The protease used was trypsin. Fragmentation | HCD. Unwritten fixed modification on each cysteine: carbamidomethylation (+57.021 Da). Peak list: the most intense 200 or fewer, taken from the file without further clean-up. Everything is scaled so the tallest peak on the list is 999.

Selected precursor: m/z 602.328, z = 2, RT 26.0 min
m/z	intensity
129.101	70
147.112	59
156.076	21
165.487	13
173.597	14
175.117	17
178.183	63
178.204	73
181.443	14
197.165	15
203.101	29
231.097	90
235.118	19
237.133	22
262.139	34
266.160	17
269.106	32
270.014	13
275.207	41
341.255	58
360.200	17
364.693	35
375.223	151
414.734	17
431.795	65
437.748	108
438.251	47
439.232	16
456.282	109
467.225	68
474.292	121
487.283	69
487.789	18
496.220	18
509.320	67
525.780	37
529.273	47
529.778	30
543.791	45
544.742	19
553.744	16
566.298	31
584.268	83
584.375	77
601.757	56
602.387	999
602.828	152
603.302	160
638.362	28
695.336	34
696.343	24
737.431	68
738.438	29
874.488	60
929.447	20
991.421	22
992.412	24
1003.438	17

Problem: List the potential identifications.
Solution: TEVHVEPHKK (prob. 0.99)

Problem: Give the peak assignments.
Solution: y7++ at 437.748, b2+ at 231.097, y1-H2O+ at 129.101, y8++ at 487.283, y6+ at 737.431, b4+ at 467.225, y4+ at 509.320, y7+ at 874.488, y1+ at 147.112, b9++ at 529.273, y7++ isotope at 438.251, y2+ at 275.207, b6+ at 695.336, b5+ at 566.298, b9++ isotope at 529.778, a2+ at 203.101, y6+ isotope at 738.438, y5+ at 638.362, b6+ isotope at 696.343, b8+ at 929.447, y8++ isotope at 487.789, a4+ at 439.232

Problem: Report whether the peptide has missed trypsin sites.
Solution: Yes: after K9 (1 in all).